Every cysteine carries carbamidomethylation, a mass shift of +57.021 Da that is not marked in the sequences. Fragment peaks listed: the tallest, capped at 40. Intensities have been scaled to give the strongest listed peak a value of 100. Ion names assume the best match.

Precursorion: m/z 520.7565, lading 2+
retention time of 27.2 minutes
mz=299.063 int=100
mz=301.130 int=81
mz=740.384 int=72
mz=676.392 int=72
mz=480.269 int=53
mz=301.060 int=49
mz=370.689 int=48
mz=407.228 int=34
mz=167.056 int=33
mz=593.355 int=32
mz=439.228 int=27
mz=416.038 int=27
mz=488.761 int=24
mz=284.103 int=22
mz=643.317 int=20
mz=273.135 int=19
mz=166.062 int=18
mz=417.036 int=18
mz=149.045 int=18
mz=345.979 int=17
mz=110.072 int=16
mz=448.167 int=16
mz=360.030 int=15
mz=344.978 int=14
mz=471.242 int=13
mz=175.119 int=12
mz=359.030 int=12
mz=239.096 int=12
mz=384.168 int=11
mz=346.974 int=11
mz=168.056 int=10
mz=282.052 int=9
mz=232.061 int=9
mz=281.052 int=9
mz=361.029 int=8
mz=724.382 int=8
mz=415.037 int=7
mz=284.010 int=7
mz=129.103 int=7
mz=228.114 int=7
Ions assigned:
175.119  y1 +R
480.269  y4 +PHA
593.355  y5 +L
740.384  y6 +M[+15.9949]
439.228  y7 2+ +H
301.130  b2 +YH
448.167  b3 +M[+15.9949]
676.392  y6-CH4SO
407.228  y7-CH4SO 2+
384.168  b3-CH4SO
273.135  a2
488.761  p-CH4SO 2+
110.072  imm. H
Ranking:
#1 YHM[+15.9949]LPHAR, near certain
Chemical formula: C46H69N15O11S
Precursor mass error: -3.6 ppm
Cleavages seen: 5 of 7
Organism: Homo sapiens
Measured neutral mass: 1039.498 Da

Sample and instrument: Material from Homo sapiens was analysed. The protein sample was treated with trypsin for digestion. Fragmentation | HCD.